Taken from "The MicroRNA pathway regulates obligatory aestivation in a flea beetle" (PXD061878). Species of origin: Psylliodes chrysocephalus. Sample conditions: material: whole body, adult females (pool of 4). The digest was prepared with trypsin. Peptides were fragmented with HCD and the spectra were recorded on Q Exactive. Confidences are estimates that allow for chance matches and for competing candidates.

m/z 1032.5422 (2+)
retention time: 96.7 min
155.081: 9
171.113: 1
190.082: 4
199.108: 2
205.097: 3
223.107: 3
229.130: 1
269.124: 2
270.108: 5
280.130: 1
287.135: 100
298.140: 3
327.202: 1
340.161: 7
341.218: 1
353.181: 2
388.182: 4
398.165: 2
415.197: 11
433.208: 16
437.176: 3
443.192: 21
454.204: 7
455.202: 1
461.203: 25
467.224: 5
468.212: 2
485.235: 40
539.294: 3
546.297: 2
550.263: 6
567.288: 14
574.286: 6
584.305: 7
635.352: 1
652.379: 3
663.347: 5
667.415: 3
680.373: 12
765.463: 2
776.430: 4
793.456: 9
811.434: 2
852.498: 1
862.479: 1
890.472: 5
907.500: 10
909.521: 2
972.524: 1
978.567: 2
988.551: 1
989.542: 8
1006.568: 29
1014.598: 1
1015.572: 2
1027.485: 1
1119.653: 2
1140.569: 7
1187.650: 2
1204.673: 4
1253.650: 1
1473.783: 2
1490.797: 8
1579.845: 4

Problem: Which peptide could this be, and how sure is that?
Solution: [-17.0265]-QVSYLPGGQNLLLNVPTPGN (0.99)

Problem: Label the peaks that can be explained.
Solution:
| m/z | ion |
|---|---|
| 287.135 | y3 |
| 485.235 | y5 |
| 461.203 | b4 |
| 443.192 | b4-H2O |
| 433.208 | a4 |
| 567.288 | PGGQNL internal |
| 155.081 | PG internal |
| 1490.797 | y15 |
| 1140.569 | b11 |
| 454.204 | PGGQN internal |
| 340.161 | PGGQ internal |
| 584.305 | y6 |
| 574.286 | b5 |
| 467.224 | y5-H2O |
| 270.108 | y3-NH3 |
| 1579.845 | b15 |
| 388.182 | y4 |
| 190.082 | y2 |
| 298.140 | b3 |
| 468.212 | y5-NH3 |
| 353.181 | PTPG internal |
| 269.124 | y3-H2O |
| 199.108 | PT internal |
| 811.434 | y8 |
| 280.130 | b3-H2O |
| 341.218 | NLL internal |
| 171.113 | PT-CO internal |
| 1027.485 | b10 |
| 327.202 | LNV internal |
| 1253.650 | b12 |

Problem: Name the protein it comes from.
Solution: Prohibitin (PSYICH_LOCUS6938, A0A9P0CPU5), residues 257 to 276.

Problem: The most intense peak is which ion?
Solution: m/z 287.135 = y3; the last 3 residues (PGN), charge 1+.

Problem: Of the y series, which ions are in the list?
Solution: y2, y3, y4, y5, y6, y8 and y15.

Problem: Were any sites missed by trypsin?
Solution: The peptide contains none.